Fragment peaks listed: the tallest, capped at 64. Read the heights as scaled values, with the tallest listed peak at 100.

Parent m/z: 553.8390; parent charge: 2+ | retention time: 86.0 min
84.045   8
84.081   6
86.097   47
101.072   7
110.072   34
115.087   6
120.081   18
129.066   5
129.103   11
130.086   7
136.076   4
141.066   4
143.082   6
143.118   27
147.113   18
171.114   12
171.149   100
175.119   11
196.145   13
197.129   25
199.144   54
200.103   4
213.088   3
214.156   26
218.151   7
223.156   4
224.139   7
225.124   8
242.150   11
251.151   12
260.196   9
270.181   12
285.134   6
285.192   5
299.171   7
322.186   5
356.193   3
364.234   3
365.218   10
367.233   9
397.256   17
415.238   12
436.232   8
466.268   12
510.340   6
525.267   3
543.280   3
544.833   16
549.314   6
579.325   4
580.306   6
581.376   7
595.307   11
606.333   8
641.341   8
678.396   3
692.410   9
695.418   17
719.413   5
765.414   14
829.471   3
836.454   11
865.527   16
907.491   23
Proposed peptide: QLGINALHIK (firm)
Chemical formula: C50H87N15O13
Intensity explained: 43%
Backbone bonds with an ion: 8 of 9
Observed mass: 1105.663 Da
Residues the ladder does not order: Q1-L2
Ions assigned:
84.045,imm(Q-17)
84.081,imm(K-17)
86.097,imm(L/I)
101.072,a1
110.072,imm(H)
129.103,y1-18
130.086,y1-17
147.113,y1
214.156,a2
224.139,b2-18
225.124,b2-17
242.150,b2
260.196,y2
299.171,b3
322.186,ALH internal
356.193,GINA internal
364.234,LHI internal
397.256,y3
415.238,b8-18^2+
436.232,NALH internal
510.340,y4
544.833,prec-18^2+
579.325,b6-18
580.306,b6-17
581.376,y5
678.396,y6-17
692.410,b7-18
695.418,y6
829.471,b8-18
865.527,y8
Probably mixed in: VVAAGIETFAK [z=2] - b2 199.144, y2 218.151, b3 270.181, y3 365.218, y4 466.268, y5 595.307, y7 765.414, y8 836.454, y9 907.491

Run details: The study covers Caenorhabditis elegans and Homo sapiens. Cleaved with trypsin. Spectra from Q Exactive HF, fragmentation method HCD.